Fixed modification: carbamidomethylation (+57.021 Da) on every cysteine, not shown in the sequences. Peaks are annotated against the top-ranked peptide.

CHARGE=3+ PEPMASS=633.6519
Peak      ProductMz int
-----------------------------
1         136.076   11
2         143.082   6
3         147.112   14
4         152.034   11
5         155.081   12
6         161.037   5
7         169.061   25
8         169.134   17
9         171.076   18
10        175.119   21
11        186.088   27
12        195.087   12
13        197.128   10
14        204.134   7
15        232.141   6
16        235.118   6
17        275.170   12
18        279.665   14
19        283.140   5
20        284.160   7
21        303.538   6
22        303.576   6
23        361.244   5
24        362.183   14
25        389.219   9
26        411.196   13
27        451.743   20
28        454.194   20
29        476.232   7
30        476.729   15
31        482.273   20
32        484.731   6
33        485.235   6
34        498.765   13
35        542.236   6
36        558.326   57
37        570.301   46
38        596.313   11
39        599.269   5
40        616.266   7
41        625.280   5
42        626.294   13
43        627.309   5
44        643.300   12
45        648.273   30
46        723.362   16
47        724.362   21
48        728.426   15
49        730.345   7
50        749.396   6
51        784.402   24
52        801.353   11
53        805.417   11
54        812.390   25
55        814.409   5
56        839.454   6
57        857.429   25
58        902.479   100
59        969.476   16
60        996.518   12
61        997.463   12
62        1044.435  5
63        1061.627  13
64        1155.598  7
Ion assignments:
147.112  y(1)+
361.244  y(3)+
805.417  y(7)+
902.479  y(8)+
451.743  y(8)++
749.396  y(13)++
857.429  y(15)++
186.088  b(2)+
801.353  b(7)+
997.463  b(9)+
169.061  b(2)-NH3+
969.476  a(9)+
283.140  int. PGQ
411.196  int. PGQQ
542.236  int. PGQQM
Possible sequences: {"GQSEDRQPVPGQQMTLK": "strong"}
PTMs: none
Formula: C78H131N25O28S
Mass error: +1.2 ppm
Cleavages seen: 7 of 16

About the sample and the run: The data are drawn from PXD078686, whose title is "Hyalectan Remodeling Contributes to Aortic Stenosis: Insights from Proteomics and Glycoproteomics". Organism: Homo sapiens. Leaflets washed, sequential 0.5 M NaCl then 4 M GuHCl extraction; deglycosylation with PNGase F in H2 18O, reduction, alkylation, trypsin digestion, C18 cleanup; nanoLC-MS/MS data-dependent acquisition on Q Exactive HF. Experimental condition: material: aortic valve leaflet; extract: 4 M guanidine hydrochloride extract (core matrisome), deglycosylated. Enzyme used for proteolysis: trypsin. The peptide ions were fragmented by HCD; the mass spectrometer was Q Exactive HF.